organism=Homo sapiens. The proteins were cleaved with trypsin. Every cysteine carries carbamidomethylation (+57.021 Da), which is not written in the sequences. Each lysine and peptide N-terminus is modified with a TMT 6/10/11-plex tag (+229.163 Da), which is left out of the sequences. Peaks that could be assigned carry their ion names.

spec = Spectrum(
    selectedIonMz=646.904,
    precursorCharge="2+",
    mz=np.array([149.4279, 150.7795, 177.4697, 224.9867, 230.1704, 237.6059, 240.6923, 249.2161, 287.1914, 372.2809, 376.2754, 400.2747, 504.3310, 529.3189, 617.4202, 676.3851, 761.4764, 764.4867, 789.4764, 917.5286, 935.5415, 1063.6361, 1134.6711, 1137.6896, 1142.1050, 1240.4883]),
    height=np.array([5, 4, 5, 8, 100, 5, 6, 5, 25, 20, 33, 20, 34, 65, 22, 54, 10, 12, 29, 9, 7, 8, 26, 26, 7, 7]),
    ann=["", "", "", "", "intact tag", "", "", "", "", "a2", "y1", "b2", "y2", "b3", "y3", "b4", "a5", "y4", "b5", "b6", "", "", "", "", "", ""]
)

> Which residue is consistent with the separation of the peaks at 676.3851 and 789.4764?
The spacing comes out at 113.0913. That corresponds to leucine or isoleucine (L/I), residue mass 113.0841.

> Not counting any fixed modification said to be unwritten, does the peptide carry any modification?
No.

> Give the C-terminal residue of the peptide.
Lysine, written K.

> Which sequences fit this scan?
1. LGEFLQK (good)

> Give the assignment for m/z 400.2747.
The ion b2 gives the peak at m/z 400.2747; it corresponds to the first 2 residues (LG), charge 1+.